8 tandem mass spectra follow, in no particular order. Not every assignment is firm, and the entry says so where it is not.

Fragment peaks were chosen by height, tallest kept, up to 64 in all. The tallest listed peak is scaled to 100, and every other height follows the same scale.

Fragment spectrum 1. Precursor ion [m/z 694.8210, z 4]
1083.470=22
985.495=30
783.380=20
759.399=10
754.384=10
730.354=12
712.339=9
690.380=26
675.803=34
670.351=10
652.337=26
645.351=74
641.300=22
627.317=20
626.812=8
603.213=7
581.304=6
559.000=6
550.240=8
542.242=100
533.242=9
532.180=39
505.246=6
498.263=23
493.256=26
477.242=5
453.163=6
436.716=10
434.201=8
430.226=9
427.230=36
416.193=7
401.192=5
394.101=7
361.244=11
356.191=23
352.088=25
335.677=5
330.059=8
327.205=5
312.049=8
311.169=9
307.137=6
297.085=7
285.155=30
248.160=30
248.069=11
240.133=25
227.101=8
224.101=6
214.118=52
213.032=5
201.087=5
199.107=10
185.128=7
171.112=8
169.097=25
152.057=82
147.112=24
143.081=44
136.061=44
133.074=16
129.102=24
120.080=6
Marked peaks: {"y1 +K": 147.112, "y2 +T": 248.160, "y3 +L": 361.244, "y6 +PTM": 690.380, "y9 +PES[Phospho]": 1083.470, "y9++": 542.242, "b2 +AA": 143.081, "b3 +A": 214.118, "b4 +A": 285.155, "b5 +A": 356.191, "b6 +A": 427.230, "b7 +A": 498.263, "b9 +AT": 670.351, "y1-H2O": 129.102, "y7-H3PO4": 759.399, "y9-H3PO4": 985.495, "y9-H3PO4++": 493.256, "y9-H2O++": 533.242, "y12-H2O++": 675.803, "b9-H2O": 652.337, "internal AP": 169.097, "internal PT-CO": 171.112, "internal AL": 185.128, "internal PT": 199.107, "internal PE": 227.101, "internal AAP": 240.133, "internal PS[Phospho]S": 352.088, "internal PES[Phospho]": 394.101}
Sequences that fit:
#1 AAAAAAAATM[Oxidation]ALAAPS[Phospho]SPTPES[Phospho]PTMLTK at M+1 | high
Mods: oxidation on M10, phosphorylation on S16 and phosphorylation on S22
Protein match: Inner centromere protein (INCENP, Q9NQS7)
Location: 127-154
Measured neutral mass: 2775.255 Da (M+1 peak)

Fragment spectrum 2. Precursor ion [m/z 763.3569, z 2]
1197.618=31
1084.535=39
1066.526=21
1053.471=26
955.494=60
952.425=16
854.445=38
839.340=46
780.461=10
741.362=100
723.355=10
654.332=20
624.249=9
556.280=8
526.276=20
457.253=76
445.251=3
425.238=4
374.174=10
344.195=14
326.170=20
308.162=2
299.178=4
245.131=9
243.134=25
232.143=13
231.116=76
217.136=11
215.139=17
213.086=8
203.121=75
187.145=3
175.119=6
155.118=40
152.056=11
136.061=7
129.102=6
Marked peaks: {"y1 +R": 175.119, "y2 +G": 232.143, "y4 +PQ": 457.253, "y5 +S[Phospho]": 624.249, "y7 +SQ": 839.340, "y8 +L": 952.425, "y9 +T": 1053.471, "b2 +VM": 231.116, "y5-H3PO4": 526.276, "y6-H3PO4": 654.332, "y7-H3PO4": 741.362, "y8-H3PO4": 854.445, "y9-H3PO4": 955.494, "y10-H3PO4": 1084.535, "y11-H3PO4": 1197.618, "b5-H2O": 556.280, "a2": 203.121, "internal TL-CO": 187.145, "internal TL": 215.139, "internal ML-CO": 217.136, "internal LE": 243.134, "internal ML": 245.131, "internal MLE": 374.174}
Sequences that fit:
#1 VMLETLSQS[Phospho]PQGR | very high
Mods: phosphorylation on S9
Protein match: Poly(rC)-binding protein 1 (PCBP1, Q15365)
Location: 165-177
Measured neutral mass: 1524.699 Da

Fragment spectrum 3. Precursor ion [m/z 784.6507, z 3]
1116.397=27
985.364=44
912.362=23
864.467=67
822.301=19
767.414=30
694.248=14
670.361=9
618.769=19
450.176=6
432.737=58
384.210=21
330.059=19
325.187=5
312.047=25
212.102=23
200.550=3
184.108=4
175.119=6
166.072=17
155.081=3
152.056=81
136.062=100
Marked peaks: {"y1 +R": 175.119, "y3 +C[Carbamidomethyl]D": 450.176, "y5 +DE": 694.248, "y6 +Q": 822.301, "y7 +Y": 985.364, "y8 +M": 1116.397, "b8": 912.362, "b11++ +PNL": 618.769, "internal PNL": 325.187}
Sequences that fit:
#1 RTTSS[Phospho]ANNPNLMYQDEC[Carbamidomethyl]DR | very low
#2 RTTS[Phospho]SANNPNLMYQDEC[Carbamidomethyl]DR | very low
#3 RTT[Phospho]SSANNPNLMYQDEC[Carbamidomethyl]DR | very low
#4 RT[Phospho]TSSANNPNLMYQDEC[Carbamidomethyl]DR | very low
Localization is not certain.
Protein match: Probable ATP-dependent RNA helicase DDX17 (DDX17, Q92841)
Location: 568-586
Measured neutral mass: 2350.930 Da

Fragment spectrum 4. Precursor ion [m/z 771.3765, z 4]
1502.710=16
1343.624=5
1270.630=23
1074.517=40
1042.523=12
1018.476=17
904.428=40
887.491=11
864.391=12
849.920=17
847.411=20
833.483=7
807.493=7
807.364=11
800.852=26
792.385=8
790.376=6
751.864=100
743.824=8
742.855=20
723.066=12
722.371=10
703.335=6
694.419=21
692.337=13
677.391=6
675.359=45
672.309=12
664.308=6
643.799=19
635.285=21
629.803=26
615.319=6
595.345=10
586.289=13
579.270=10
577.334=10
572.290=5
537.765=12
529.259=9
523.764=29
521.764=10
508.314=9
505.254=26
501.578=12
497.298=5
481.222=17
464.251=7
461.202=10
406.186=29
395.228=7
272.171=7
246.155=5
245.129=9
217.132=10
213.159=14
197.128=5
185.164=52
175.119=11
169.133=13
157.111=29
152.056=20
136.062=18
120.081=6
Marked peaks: {"y1 +R": 175.119, "y2 +A": 246.155, "y3 +C[Carbamidomethyl]": 406.186, "y4 +V": 505.254, "y6 +GL": 675.359, "y7 +D": 790.376, "y8 +G": 847.411, "y9 +G": 904.428, "y10 +N": 1018.476, "y13++ +PGN": 643.799, "y14 +G": 1343.624, "y14++": 672.309, "y13-NH3++": 635.285, "internal PPTV": 395.228, "internal PPTVL": 508.314}
Sequences that fit:
#1 PPTSM[Oxidation]SRSPPTVLVIC[Carbamidomethyl]GPGNNGGDGLVC[Carbamidomethyl]AR | high
Mods: oxidation on M5, carbamidomethylation on C16 and carbamidomethylation on C28
Protein match: NAD(P)H-hydrate epimerase (NAXE, Q8NCW5)
Location: 100-129
Measured neutral mass: 3081.477 Da

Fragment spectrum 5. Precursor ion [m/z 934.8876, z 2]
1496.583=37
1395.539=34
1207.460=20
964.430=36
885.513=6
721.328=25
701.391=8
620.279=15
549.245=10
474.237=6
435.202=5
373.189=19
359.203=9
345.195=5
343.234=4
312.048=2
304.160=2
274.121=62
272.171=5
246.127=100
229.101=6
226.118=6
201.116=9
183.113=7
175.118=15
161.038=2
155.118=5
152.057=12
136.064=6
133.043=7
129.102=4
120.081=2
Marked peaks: {"y1 +R": 175.118, "y2 +E": 304.160, "y3 +M": 435.202, "y4 +N": 549.245, "y5 +A": 620.279, "y6 +T": 721.328, "y8 +GW": 964.430, "y9 +Y[Phospho]": 1207.460, "y11 +ST": 1395.539, "y12 +T": 1496.583, "b2 +C[Carbamidomethyl]I": 274.121, "b3 +V": 373.189, "b4 +T": 474.237, "a1": 133.043, "a2": 246.127, "a3": 345.195}
Sequences that fit:
#1 C[Carbamidomethyl]IVTSTY[Phospho]GWTANMER | very high
Mods: carbamidomethylation on C1 and phosphorylation on Y7
Measured neutral mass: 1867.761 Da

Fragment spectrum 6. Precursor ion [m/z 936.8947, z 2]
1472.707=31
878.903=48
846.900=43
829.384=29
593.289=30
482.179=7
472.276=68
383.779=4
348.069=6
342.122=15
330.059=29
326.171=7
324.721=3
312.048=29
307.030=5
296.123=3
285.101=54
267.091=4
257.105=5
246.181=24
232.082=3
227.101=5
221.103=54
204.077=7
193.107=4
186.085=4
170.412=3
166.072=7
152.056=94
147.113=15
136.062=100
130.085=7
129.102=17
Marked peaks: {"y1 +K": 147.113, "y2 +V": 246.181, "y4 +PE": 472.276, "b2 +M[Oxidation]H": 285.101, "b3 +G": 342.122, "y1-H2O": 129.102, "y1-NH3": 130.085, "b2-CH4SO": 221.103, "b2-H2O": 267.091, "b5-H2O": 482.179, "a2": 257.105, "internal PEV": 326.171}
Sequences that fit:
#1 M[Oxidation]HGGTGFAGIDSSS[Phospho]PEVK | moderate
#2 M[Oxidation]HGGTGFAGIDS[Phospho]SSPEVK | very low
#3 M[Oxidation]HGGTGFAGIDSS[Phospho]SPEVK | very low
Localization is not certain.
Protein match: Poly(rC)-binding protein 1 (PCBP1, Q15365)
Location: 251-268
Measured neutral mass: 1871.775 Da

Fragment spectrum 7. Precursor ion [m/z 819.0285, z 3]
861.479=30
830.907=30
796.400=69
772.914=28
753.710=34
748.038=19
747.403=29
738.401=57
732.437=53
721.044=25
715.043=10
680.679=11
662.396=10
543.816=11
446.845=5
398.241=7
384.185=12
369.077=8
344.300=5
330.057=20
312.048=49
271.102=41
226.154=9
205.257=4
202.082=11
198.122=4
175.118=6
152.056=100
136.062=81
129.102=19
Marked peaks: {"y1 +R": 175.118, "y6": 732.437, "y7 +E": 861.479, "y9++ +PK": 543.816, "y14++": 796.400, "b2 +SN": 202.082, "b3 +S[Phospho]": 369.077, "y14-H3PO4++": 747.403, "y15-H3PO4++": 830.907, "b3-H3PO4": 271.102, "b4-H3PO4": 384.185}
Sequences that fit:
#1 SNS[Phospho]ISKS[Phospho]PGPSS[Phospho]PKEPLLFSR | low
#2 SNS[Phospho]ISKS[Phospho]PGPS[Phospho]SPKEPLLFSR | very low
#3 S[Phospho]NSISKS[Phospho]PGPSS[Phospho]PKEPLLFSR | very low
#4 SNSIS[Phospho]KS[Phospho]PGPSS[Phospho]PKEPLLFSR | very low
Localization is not certain.
Measured neutral mass: 2454.064 Da

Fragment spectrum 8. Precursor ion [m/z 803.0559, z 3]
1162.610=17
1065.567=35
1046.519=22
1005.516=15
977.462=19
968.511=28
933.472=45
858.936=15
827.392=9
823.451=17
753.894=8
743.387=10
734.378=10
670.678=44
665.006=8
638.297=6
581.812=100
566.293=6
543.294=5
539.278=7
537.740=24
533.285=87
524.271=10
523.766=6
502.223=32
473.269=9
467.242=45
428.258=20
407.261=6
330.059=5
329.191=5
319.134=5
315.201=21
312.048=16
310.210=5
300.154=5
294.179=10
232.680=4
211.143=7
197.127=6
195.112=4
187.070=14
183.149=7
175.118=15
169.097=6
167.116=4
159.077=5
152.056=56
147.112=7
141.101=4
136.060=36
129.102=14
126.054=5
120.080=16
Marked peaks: {"y1 +R": 175.118, "y3 +PG": 329.191, "y4 +V": 428.258, "y5 +D": 543.294, "y9": 968.511, "y10 +P": 1065.567, "y10++": 533.285, "y11 +P": 1162.610, "y11++": 581.812, "b12-H3PO4": 977.462}
Sequences that fit:
#1 GDGVT[Phospho]PPAGTAAPAPPPLSQDVPGR at M+2 | high
#2 GDGVTPPAGT[Phospho]AAPAPPPLSQDVPGR at M+2 | very low
Localization is not certain.
Mods: phosphorylation on T5
Protein match: Histone-lysine N-methyltransferase EHMT2 (EHMT2, Q96KQ7)
Location: 551-575
Measured neutral mass: 2406.146 Da (M+2 peak)

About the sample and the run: Species sampled: Homo sapiens. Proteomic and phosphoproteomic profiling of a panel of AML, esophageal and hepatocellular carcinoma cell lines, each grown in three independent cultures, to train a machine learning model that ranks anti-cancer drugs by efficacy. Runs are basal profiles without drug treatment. Protease for the digest: trypsin. Data acquired on Q Exactive Plus.